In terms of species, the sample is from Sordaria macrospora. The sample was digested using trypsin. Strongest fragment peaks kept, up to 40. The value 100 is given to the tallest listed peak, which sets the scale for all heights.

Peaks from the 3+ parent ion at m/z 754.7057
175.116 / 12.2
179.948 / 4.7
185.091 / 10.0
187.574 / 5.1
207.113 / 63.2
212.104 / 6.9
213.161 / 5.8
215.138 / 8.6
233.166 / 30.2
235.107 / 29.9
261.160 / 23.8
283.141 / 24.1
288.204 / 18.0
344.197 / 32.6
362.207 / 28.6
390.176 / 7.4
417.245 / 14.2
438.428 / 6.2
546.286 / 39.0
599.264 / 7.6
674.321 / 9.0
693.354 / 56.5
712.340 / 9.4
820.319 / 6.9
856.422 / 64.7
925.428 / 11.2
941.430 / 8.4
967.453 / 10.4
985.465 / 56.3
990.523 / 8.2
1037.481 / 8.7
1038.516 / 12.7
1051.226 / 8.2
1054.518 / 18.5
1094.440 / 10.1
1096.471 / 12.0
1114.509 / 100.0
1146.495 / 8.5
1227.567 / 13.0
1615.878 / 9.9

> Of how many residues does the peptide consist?
Length: 19 residues.

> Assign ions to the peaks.
y1 (175.116), int. TI (215.138), a2 (233.166), b2 (261.160), y2 (288.204), b3-18 (344.197), b3 (362.207), int. FGGQ (390.176), y3 (417.245), y4 (546.286), y5 (693.354), y6 (856.422), y7-18 (967.453), y7 (985.465), y8 (1114.509), y9 (1227.567)

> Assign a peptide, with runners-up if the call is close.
{"IFTIFGGQGNIEEYFEELR": 0.99}

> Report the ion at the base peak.
m/z 1114.509 is due to y8, that is, the last 8 residues (EEYFEELR), charge 1+.